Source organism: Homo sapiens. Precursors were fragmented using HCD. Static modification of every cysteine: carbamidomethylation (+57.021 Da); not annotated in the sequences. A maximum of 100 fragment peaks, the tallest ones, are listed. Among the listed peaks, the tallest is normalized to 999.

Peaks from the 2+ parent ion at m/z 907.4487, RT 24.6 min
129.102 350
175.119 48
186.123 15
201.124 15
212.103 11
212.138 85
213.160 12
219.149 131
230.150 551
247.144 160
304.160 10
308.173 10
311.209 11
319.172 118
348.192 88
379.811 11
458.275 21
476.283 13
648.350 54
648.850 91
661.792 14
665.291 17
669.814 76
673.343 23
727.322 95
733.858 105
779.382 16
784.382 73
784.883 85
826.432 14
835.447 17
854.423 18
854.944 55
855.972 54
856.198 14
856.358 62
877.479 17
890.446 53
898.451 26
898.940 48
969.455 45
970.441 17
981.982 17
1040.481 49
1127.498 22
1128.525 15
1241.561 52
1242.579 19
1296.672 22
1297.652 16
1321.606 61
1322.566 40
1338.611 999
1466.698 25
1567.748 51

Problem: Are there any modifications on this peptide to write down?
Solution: Negative.

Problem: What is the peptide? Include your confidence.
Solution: FVTKPNSALESCSFAR - 0.99

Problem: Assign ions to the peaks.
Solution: 175.12 -> y1 | 727.32 -> y6 | 856.36 -> y7 | 969.46 -> y8 | 1040.48 -> y9 | 1127.50 -> y10 | 1241.56 -> y11 | 1338.61 -> y12 | 669.81 -> y12^2+ | 1466.70 -> y13 | 733.86 -> y13^2+ | 1567.75 -> y14 | 784.38 -> y14^2+ | 247.14 -> b2 | 348.19 -> b3 | 476.28 -> b4 | 784.88 -> b14^2+ | 1321.61 -> y12-NH3 | 458.28 -> b4-H2O | 219.15 -> a2 | 898.45 -> parent-H2O^2+ | 898.94 -> parent-NH3^2+ | 201.12 -> int. VT | 212.10 -> int. PN | 212.14 -> int. TK-H2O | 230.15 -> int. TK

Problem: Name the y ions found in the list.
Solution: y1, y6, y7, y8, y9, y10, y11, y12, y13 and y14.

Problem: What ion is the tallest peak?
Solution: The peak at m/z 1338.611 is y12: the last 12 residues (PNSALESCSFAR), charge 1+.